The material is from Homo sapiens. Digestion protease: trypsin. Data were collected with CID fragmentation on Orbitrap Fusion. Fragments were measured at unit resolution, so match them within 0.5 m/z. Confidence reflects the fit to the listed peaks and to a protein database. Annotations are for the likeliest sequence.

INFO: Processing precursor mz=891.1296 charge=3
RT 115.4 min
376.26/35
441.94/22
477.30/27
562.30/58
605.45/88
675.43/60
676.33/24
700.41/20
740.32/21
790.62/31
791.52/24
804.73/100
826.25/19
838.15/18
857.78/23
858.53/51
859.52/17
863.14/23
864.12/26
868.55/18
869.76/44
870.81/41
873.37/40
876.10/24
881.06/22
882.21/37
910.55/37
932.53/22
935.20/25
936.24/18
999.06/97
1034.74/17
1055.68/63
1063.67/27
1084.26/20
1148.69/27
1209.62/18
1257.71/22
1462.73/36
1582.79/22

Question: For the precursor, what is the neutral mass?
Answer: It comes to 2670.367 Da, via (m/z − 1.00728) × 3.

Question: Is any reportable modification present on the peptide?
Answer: Yes, it carries a TMT 6/10/11-plex tag on the N-terminus and a TMT 6/10/11-plex tag on K20.

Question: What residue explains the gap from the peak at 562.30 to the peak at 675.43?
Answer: A gap of 113.13 fits leucine or isoleucine (L/I), residue mass 113.08.

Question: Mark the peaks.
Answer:
ion	m/z
y1	376.26
y3	562.30
y4	675.43
y6	932.53
y7	1063.67
y11	1462.73
b4	700.41
b6	910.55
b9	1209.62
b9++	605.45
b12++	740.32
b13++	804.73
b16++	999.06
b17++	1055.68
b18++	1084.26
b19++	1148.69

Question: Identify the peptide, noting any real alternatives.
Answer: (+229.16)-GRQEPIPSDAAQEMQELGEK(+229.16) [confident]